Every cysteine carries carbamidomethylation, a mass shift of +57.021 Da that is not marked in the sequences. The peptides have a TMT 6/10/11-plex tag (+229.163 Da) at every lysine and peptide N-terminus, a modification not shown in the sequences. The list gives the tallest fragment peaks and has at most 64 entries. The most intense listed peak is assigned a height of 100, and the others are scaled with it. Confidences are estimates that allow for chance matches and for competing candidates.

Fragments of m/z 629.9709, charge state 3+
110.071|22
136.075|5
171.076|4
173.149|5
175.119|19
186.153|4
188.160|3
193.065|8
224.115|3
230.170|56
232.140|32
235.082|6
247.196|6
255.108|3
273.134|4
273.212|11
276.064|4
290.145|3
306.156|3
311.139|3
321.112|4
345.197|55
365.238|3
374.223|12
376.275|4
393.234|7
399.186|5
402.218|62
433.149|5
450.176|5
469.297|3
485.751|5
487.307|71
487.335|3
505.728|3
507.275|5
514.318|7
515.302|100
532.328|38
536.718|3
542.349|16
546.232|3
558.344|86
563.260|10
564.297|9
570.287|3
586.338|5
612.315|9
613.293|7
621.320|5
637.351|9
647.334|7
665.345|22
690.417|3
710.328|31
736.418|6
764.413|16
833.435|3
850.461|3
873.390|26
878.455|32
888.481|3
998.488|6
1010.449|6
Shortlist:
  YNGTVNHYFLCDR (0.99)
Theoretical neutral mass: 1886.8937 Da
Error: -1.5 ppm
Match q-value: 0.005
Order taken from the database: none
Identified fragments:
110.071|22 imm. H
136.075|5 imm. Y
171.076|4 unknown
173.149|5 unknown
175.119|19 y1
186.153|4 unknown
188.160|3 unknown
193.065|8 unknown
224.115|3 unknown
230.170|56 intact tag
232.140|32 unknown
235.082|6 unknown
247.196|6 unknown
255.108|3 unknown
273.134|4 unknown
273.212|11 unknown
276.064|4 unknown
290.145|3 y2
306.156|3 unknown
311.139|3 unknown
321.112|4 unknown
345.197|55 unknown
365.238|3 a1
374.223|12 unknown
376.275|4 unknown
393.234|7 b1
399.186|5 unknown
402.218|62 unknown
433.149|5 y3-NH3
450.176|5 y3
469.297|3 unknown
485.751|5 unknown
487.307|71 unknown
487.335|3 unknown
505.728|3 y7 2+
507.275|5 b2
514.318|7 unknown
515.302|100 unknown
532.328|38 unknown
536.718|3 unknown
542.349|16 unknown
546.232|3 y4-NH3
558.344|86 unknown
563.260|10 y4
564.297|9 b3
570.287|3 unknown
586.338|5 unknown
612.315|9 unknown
613.293|7 unknown
621.320|5 unknown
637.351|9 a4
647.334|7 b4-H2O
665.345|22 b4
690.417|3 unknown
710.328|31 y5
736.418|6 a5
764.413|16 b5
833.435|3 unknown
850.461|3 a6
873.390|26 y6
878.455|32 b6
888.481|3 unknown
998.488|6 b7-NH3
1010.449|6 y7

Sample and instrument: Digestion protease: trypsin. Run on Orbitrap Fusion Lumos.